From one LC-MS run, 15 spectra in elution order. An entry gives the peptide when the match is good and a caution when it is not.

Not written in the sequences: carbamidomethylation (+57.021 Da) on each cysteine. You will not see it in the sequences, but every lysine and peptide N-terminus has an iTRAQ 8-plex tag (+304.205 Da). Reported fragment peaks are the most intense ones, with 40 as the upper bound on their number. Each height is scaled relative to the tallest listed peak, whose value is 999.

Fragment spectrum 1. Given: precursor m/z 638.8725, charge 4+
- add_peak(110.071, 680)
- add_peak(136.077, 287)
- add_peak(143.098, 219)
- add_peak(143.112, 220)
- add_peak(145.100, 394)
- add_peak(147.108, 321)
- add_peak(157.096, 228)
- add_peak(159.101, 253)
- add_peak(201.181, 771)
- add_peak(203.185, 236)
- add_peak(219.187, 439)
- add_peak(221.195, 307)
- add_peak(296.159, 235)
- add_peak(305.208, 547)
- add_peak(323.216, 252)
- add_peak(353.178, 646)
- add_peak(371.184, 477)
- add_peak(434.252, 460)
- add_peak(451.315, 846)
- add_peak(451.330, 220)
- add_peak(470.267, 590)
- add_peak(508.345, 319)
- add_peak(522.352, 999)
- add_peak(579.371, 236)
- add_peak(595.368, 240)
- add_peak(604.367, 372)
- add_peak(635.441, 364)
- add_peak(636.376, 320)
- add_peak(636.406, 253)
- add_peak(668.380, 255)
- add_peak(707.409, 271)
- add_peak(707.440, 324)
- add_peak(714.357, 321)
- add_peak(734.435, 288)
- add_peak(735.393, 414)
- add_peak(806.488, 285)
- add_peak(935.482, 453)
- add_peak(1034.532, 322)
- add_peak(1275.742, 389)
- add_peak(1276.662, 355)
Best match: EIGMPAKPSQNGVIAK (90%)
Explained intensity: 26%
Identified fragments: 451.32 = y1; 522.35 = y2; 635.44 = y3; 434.25 = b1; 604.37 = b3; 735.39 = b4; 305.21 = tag ion

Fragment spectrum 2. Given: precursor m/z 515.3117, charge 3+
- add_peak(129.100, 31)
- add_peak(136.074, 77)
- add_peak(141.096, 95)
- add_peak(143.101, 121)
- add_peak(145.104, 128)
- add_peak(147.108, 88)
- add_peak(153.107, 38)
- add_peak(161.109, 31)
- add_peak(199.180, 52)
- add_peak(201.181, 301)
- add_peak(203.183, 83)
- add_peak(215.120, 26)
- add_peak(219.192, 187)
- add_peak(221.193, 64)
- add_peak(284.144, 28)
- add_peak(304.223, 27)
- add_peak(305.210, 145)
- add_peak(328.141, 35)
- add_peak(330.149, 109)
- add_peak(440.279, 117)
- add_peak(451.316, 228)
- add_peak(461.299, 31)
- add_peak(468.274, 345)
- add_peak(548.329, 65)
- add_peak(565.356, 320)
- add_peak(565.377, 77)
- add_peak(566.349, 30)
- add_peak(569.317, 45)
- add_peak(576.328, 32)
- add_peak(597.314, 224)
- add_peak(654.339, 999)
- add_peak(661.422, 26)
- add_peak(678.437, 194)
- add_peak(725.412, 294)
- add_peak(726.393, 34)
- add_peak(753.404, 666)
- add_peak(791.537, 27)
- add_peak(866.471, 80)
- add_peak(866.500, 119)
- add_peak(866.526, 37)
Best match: YEGVILNK (99%)
Explained intensity: 69%
Identified fragments: 451.32 = y1; 565.36 = y2; 678.44 = y3; 791.54 = y4; 468.27 = b1; 597.31 = b2; 654.34 = b3; 753.40 = b4; 866.50 = b5; 548.33 = y2-NH3; 661.42 = y3-NH3; 440.28 = a1; 569.32 = a2; 725.41 = a4; 136.07 = imm Y; 305.21 = tag ion

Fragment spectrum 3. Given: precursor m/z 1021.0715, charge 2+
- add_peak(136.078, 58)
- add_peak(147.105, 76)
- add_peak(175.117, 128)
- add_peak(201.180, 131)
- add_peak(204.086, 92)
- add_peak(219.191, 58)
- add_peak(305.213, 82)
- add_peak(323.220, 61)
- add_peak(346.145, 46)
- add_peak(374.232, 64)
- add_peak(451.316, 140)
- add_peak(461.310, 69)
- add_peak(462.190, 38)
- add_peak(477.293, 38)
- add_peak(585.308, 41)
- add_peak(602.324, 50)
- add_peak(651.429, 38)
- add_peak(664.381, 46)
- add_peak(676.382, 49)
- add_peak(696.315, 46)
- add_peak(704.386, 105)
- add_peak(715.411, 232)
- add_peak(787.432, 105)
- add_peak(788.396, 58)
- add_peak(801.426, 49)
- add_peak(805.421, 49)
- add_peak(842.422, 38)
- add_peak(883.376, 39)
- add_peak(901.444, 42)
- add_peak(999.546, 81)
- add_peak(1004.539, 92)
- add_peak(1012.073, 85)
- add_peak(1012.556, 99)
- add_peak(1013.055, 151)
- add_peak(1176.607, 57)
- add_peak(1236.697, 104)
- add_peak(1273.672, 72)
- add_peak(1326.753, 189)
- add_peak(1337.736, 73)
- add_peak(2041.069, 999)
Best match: RNETPPVLDLNEAIR (99%)
Explained intensity: 39%
Identified fragments: 175.12 = y1; 602.32 = y5; 715.41 = y6; 1236.70 = y11; 1337.74 = y12; 461.31 = b1; 704.39 = b3; 999.55 = b6; 1326.75 = b9; 585.31 = y5-NH3; 787.43 = b4-H2O; 1012.07 = precursor-H2O(2+); 1012.56 = precursor-NH3(2+); 305.21 = tag ion; 1013.06 = precursor-NH3(2+)+i

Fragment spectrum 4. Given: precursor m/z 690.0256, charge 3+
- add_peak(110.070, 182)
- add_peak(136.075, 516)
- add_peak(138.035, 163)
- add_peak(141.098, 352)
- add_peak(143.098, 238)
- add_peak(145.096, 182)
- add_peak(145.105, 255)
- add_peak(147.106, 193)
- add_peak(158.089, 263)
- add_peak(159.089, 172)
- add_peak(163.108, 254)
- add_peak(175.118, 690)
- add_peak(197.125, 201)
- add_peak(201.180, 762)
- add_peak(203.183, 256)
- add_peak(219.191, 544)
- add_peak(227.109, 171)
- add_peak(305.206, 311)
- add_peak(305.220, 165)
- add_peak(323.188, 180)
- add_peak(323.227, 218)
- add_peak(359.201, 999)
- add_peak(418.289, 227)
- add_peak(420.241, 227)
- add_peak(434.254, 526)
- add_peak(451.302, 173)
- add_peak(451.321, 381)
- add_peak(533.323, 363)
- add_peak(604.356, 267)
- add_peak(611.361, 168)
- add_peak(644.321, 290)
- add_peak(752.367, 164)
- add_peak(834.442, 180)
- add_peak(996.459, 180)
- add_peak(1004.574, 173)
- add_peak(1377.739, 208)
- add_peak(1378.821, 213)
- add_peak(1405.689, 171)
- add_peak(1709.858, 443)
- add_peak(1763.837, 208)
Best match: LADYLSQREDVDPSR (90%)
Explained intensity: 29%
Identified fragments: 175.12 = y1; 359.20 = y3; 418.29 = b1; 604.36 = b3; 1709.86 = b12; 158.09 = y1-NH3; 136.08 = imm Y

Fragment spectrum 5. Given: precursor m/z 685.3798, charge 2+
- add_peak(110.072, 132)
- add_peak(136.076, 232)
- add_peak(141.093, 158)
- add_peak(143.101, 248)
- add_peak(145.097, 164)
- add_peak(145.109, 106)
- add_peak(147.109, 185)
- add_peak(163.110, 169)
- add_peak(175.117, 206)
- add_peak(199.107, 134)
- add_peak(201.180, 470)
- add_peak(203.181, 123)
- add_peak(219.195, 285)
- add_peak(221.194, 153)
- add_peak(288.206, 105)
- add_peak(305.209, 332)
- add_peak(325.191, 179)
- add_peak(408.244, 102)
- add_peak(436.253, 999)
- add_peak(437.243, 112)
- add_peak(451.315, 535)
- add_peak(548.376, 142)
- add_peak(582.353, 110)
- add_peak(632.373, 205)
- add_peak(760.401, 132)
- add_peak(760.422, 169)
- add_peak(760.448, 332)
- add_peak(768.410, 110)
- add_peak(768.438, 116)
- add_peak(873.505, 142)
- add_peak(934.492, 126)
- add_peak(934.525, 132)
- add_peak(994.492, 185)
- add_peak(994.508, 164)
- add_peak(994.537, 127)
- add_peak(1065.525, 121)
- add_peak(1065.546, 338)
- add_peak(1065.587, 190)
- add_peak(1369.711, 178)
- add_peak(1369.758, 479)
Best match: MGAFTLGVNR (60%)
Identified fragments: 175.12 = y1; 934.53 = y9; 436.25 = b1; 1369.76 = precursor

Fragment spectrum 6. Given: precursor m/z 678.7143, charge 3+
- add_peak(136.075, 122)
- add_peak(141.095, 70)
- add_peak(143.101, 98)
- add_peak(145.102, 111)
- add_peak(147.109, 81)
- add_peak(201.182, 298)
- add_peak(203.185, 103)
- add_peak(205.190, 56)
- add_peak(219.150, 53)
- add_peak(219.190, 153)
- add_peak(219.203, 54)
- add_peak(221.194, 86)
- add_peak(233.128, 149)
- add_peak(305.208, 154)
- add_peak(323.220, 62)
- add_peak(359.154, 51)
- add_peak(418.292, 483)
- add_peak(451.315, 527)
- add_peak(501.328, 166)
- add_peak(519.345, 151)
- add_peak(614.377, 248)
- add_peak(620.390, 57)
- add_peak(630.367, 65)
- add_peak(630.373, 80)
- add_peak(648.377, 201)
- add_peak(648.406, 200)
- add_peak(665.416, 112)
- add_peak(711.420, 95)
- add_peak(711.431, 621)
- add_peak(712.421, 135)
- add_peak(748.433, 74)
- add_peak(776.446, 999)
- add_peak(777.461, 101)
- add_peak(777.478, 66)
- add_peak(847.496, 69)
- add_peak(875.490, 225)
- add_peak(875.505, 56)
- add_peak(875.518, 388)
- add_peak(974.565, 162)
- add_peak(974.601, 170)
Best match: LTEQVVFSDPYK (99%)
Explained intensity: 62%
Identified fragments: 451.32 = y1; 614.38 = y2; 711.43 = y3; 418.29 = b1; 519.35 = b2; 648.38 = b3; 776.45 = b4; 875.52 = b5; 974.57 = b6; 501.33 = b2-H2O; 630.37 = b3-H2O; 620.39 = a3; 359.15 = int TEQ; 136.08 = imm Y; 305.21 = tag ion

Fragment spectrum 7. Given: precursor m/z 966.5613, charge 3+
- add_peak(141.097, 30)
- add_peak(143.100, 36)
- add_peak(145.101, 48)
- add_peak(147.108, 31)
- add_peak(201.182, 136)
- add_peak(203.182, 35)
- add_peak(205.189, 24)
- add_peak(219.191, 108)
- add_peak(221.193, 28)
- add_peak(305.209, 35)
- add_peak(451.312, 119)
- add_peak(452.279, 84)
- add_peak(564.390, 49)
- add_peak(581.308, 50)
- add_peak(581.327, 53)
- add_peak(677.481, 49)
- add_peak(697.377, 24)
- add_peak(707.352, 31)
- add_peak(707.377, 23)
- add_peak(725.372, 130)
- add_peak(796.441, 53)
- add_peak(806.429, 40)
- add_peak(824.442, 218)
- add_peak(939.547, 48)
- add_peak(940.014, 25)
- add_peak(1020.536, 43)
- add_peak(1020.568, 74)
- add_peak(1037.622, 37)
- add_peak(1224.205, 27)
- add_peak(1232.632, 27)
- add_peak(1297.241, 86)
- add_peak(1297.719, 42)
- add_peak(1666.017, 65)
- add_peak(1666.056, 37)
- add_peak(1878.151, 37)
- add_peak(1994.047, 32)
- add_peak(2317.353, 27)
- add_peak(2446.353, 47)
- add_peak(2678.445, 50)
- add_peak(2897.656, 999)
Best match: FEGSVPVPDVKDDQVLIK (99%)
Explained intensity: 74%
Identified fragments: 451.31 = y1; 564.39 = y2; 677.48 = y3; 1666.02 = y9; 1878.15 = y11; 939.55 = y11(2+); 1037.62 = y13(2+); 2317.35 = y16; 2446.35 = y17; 452.28 = b1; 581.33 = b2; 725.37 = b4; 824.44 = b5; 1020.57 = b7; 1232.63 = b9; 940.01 = b12(2+); 1994.05 = b13; 1224.21 = b17(2+); 707.38 = b4-H2O; 806.43 = b5-H2O; 697.38 = a4; 796.44 = a5; 2897.66 = precursor; 305.21 = tag ion

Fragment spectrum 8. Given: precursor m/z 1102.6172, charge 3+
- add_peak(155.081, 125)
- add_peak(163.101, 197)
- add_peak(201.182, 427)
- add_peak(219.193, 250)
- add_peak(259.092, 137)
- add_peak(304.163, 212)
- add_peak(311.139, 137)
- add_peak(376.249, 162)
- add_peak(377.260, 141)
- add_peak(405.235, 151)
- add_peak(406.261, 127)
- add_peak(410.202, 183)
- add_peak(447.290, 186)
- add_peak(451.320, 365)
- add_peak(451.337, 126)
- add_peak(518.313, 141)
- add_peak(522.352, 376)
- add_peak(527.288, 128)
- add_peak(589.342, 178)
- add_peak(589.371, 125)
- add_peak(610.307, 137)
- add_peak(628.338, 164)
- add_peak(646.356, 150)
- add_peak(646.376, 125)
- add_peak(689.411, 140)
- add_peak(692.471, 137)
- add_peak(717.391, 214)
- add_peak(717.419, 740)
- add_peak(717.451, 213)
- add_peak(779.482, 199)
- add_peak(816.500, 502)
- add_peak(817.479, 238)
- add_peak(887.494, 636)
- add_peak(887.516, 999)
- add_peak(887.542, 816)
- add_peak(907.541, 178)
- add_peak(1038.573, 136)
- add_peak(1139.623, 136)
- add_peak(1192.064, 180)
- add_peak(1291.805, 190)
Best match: AAAAGAVAPPPIPGSSVVTFTTMQSAVAK (99%)
Explained intensity: 51%
Identified fragments: 451.32 = y1; 522.35 = y2; 692.47 = y4; 779.48 = y5; 907.54 = y6; 1038.57 = y7; 1139.62 = y8; 887.49 = y14(2+); 376.25 = b1; 447.29 = b2; 589.37 = b4; 646.38 = b5; 717.42 = b6; 816.50 = b7; 887.52 = b8; 155.08 = int PG

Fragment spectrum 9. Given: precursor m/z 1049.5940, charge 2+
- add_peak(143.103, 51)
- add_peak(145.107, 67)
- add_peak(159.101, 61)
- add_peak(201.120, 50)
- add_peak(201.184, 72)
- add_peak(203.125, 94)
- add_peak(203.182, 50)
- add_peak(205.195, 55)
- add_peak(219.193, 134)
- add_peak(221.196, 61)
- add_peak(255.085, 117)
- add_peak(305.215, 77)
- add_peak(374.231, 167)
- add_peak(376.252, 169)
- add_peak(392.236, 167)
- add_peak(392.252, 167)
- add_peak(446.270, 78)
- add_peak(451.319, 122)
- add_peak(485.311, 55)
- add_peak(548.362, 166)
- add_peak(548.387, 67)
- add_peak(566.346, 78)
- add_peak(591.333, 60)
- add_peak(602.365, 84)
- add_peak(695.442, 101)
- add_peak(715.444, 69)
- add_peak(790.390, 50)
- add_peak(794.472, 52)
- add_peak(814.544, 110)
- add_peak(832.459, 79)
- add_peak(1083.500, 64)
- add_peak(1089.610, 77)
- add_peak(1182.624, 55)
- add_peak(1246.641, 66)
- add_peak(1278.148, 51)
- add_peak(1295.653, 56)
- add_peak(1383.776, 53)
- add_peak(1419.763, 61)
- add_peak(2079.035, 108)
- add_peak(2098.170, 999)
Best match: SPIIVFEDVDLDK (90%)
Explained intensity: 15%
Identified fragments: 451.32 = y1; 566.35 = y2; 794.47 = y4; 392.25 = b1; 814.54 = b5; 1419.76 = b10; 305.22 = tag ion

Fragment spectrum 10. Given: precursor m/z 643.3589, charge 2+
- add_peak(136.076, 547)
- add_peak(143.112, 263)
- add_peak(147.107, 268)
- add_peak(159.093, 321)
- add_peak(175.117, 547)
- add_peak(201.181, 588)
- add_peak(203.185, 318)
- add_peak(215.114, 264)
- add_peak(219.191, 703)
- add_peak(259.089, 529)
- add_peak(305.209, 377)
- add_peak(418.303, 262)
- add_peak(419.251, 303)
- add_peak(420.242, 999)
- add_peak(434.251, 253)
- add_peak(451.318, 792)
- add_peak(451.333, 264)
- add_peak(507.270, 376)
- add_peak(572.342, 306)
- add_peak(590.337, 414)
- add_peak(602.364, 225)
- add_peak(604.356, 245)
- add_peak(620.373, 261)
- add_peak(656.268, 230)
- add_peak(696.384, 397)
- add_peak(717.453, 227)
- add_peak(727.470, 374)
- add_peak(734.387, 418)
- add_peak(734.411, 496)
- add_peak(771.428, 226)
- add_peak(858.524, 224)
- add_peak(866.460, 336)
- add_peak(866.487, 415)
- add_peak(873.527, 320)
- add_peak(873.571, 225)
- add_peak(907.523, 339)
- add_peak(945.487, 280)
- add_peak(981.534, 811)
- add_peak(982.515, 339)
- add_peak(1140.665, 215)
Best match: DGLFGLFGR (98%)
Explained intensity: 24%
Identified fragments: 175.12 = y1; 696.38 = y6; 866.49 = y8; 420.24 = b1; 590.34 = b3; 907.52 = b6; 215.11 = y2-NH3; 572.34 = b3-H2O

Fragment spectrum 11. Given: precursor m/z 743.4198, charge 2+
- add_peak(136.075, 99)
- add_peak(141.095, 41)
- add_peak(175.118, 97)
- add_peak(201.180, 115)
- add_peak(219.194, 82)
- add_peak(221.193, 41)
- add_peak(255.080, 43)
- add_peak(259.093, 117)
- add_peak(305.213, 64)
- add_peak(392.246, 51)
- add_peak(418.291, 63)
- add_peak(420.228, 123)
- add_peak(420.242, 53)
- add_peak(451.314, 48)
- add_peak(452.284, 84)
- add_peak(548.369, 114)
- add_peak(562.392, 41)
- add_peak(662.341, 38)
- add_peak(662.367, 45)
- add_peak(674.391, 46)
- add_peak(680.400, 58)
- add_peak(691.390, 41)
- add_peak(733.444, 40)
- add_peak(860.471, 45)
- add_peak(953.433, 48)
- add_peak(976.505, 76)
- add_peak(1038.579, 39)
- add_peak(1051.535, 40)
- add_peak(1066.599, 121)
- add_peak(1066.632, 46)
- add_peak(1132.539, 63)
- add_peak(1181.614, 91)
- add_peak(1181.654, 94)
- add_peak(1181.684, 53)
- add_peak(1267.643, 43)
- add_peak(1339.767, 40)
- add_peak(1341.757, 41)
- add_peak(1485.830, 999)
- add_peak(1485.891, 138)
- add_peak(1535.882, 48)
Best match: DGTLVNFFLR (90%)
Explained intensity: 42%
Identified fragments: 175.12 = y1; 1066.60 = y9; 420.24 = b1; 691.39 = b4; 1181.61 = b8-NH3; 392.25 = a1; 1485.83 = precursor; 305.21 = tag ion

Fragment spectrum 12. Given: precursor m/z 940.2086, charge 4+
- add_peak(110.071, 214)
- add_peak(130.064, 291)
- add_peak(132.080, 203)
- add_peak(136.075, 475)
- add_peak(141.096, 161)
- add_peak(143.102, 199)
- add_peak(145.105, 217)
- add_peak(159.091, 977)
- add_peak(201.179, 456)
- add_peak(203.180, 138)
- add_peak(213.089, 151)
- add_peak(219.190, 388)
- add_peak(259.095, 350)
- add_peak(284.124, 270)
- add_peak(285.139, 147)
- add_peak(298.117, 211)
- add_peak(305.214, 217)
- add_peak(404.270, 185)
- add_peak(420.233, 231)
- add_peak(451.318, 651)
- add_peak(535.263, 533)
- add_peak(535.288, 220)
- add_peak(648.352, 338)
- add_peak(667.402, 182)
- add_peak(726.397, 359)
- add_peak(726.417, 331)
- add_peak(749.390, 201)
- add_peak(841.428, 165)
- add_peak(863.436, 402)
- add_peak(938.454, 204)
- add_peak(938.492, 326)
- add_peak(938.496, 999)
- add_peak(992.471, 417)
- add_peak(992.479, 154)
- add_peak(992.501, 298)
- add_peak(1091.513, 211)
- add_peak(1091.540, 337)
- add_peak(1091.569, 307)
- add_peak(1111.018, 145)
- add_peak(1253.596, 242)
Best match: DDLTNEVLTDGWFHTGDVGEWQPDGSMK (90%)
Explained intensity: 42%
Identified fragments: 451.32 = y1; 726.42 = y4; 841.43 = y5; 938.49 = y6; 420.23 = b1; 535.26 = b2; 648.35 = b3; 749.39 = b4; 863.44 = b5; 992.48 = b6; 1091.54 = b7; 1111.02 = b17(2+); 1253.60 = b20(2+); 110.07 = imm H; 159.09 = imm W

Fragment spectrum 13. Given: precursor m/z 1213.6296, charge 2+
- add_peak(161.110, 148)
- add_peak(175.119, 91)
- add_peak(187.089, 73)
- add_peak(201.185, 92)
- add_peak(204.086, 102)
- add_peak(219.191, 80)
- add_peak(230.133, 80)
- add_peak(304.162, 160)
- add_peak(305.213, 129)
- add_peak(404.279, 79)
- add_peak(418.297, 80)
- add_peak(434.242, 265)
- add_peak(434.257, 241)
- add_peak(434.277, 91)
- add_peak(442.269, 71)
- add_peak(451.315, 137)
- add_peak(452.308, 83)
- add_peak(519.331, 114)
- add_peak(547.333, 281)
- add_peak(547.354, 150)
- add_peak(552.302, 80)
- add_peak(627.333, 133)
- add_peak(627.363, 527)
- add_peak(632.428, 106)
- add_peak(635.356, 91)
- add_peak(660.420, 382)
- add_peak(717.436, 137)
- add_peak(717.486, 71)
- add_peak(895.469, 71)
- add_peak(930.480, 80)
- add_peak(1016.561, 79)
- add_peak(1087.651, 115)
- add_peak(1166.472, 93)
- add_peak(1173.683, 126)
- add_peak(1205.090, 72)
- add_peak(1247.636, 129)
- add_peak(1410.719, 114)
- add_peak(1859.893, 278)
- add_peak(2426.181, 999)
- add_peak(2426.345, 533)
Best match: ELIGPAMYFGLMGDGQPIGR (90%)
Explained intensity: 33%
Identified fragments: 175.12 = y1; 442.27 = y4; 627.36 = y6; 1247.64 = y12; 434.26 = b1; 547.33 = b2; 660.42 = b3; 717.44 = b4; 1016.56 = b7; 632.43 = a3; 1205.09 = precursor-NH3(2+); 305.21 = tag ion

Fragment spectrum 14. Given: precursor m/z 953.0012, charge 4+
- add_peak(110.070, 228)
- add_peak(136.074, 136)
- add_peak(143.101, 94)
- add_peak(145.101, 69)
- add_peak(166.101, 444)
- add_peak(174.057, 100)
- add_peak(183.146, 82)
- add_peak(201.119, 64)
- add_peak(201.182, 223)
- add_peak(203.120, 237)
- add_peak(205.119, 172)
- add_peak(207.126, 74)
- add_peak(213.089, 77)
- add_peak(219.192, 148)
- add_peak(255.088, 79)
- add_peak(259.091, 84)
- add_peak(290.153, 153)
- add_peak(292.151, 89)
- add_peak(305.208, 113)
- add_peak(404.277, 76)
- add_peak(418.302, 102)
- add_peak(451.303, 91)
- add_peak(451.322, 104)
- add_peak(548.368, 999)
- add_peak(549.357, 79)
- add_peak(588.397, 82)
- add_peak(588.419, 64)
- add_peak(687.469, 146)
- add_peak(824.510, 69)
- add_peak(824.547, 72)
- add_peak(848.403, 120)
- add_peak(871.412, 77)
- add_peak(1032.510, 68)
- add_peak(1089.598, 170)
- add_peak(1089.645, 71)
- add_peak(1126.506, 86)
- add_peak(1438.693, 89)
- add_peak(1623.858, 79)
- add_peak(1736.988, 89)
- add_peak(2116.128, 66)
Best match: ILGVHIM(ox)APNAGELIHEAAIALQYDASSEDIAR (90%)
Explained intensity: 22%
Identified fragments: 848.40 = y8; 1126.51 = y10; 1438.69 = y13; 418.30 = b1; 588.40 = b3; 687.47 = b4; 1623.86 = b13; 1736.99 = b14; 2116.13 = b17; 110.07 = imm H; 136.07 = imm Y

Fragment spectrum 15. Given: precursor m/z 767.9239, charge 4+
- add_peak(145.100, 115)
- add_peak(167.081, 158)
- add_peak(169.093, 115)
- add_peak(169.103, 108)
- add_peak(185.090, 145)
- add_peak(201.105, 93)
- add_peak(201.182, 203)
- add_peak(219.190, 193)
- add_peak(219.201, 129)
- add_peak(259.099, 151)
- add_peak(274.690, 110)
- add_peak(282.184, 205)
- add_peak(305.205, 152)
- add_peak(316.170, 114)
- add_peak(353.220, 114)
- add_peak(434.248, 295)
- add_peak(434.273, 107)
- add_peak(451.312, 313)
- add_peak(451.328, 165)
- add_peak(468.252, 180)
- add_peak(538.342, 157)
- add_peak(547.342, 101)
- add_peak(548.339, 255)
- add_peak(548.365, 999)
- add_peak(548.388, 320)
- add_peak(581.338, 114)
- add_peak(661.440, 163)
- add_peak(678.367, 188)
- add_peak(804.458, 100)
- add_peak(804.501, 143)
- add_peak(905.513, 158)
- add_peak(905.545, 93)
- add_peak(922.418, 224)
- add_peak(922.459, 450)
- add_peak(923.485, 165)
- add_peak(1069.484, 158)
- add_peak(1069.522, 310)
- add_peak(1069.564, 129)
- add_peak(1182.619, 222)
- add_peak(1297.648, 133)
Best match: ELMEDFINFSPSLPALADILPK (90%)
Explained intensity: 45%
Identified fragments: 451.31 = y1; 548.37 = y2; 274.69 = y2(2+); 434.25 = b1; 547.34 = b2; 678.37 = b3; 922.46 = b5; 1069.52 = b6; 1182.62 = b7; 804.50 = y13-H2O(2+); 282.18 = int LPA; 353.22 = int PALA

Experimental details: Sample origin: Arachis hypogaea. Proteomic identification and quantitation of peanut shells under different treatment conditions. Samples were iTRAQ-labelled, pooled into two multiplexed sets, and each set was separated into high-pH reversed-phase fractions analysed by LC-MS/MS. Sample details: run type: fraction series; material: shell; extract: high-pH reversed-phase peptide fraction; itraq channels: mixed treatment conditions. Proteolysis: trypsin. Instrument for these spectra: TripleTOF 5600.